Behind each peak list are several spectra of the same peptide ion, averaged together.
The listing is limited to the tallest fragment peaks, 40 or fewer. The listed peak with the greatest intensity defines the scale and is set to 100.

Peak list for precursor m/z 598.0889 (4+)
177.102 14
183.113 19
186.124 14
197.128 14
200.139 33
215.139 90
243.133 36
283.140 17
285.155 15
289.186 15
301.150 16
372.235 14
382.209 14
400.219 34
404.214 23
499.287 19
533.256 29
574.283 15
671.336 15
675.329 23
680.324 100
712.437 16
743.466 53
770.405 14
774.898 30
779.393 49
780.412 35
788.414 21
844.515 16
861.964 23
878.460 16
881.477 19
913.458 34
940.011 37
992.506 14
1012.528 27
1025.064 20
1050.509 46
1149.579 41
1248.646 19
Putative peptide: INLGIGVYKDETGK(+57.02)TPVLTSVK
Reliability: 25%
Also possible: INLGIGVYK(+57.02)DETGKTPVLTSVK - 25%; INLGIGVYKDE(+57.02)TGKTPVLTSVK - 20%; INLGIGVYKD(+57.02)ETGKTPVLTSVK - 15%
The fragments leave the site open.
Protein: Aspartate aminotransferase (aspC, P00509) | Organism: Escherichia coli
Labelled peaks (best match): 743.466 [y7] | 940.011 [y17^2+] | 200.139 [a2] | 861.964 [y15^2+] | 1025.064 [y19^2+] | 844.515 [y8] | 285.155 [int. NLG] | 372.235 [y7^2+]

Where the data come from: The sample derives from Escherichia coli. Precursors were fragmented using HCD.